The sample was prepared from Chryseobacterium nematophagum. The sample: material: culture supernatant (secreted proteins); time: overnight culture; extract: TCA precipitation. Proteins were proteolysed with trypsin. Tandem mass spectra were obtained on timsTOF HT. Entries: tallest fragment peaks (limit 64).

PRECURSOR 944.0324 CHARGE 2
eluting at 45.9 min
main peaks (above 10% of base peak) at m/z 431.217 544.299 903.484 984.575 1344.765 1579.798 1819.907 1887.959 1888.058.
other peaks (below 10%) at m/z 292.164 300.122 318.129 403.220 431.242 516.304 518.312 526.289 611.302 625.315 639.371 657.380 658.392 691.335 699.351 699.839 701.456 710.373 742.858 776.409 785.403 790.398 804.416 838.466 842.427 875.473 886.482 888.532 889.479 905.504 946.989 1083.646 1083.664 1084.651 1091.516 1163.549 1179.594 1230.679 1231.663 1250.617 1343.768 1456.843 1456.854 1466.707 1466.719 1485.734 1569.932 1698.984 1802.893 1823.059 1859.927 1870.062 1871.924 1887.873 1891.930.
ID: TSEIILM(ox)VPGEDIVVKK
Confidence: 99%
PTMs: oxidation on M7; Formula: C84H147N19O27S; Calculated monoisotopic mass: 1886.0435 Da; Error: +3.6 ppm; Explained intensity: 26%; Bond coverage: 8 of 16; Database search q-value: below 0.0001; Source protein: Ribosome-associated translation inhibitor RaiA (D1631_17150, A0A3M7L9B3)
Peak annotations: b3-H2O = 300.122; b3 = 318.129; a4 = 403.220; b4 = 431.217; a5 = 516.304; b5-H2O = 526.289; b5 = 544.299; int PGEDIV = 611.302; b6-H2O = 639.371; b6 = 657.380; y6 = 701.456; b7 = 804.416; b8 = 903.484; y9 = 984.575; y10 = 1083.646; y11 = 1230.679; y12 = 1343.768; y12 iso1 = 1344.765; y13 = 1456.843; y14 = 1569.932; y15 = 1698.984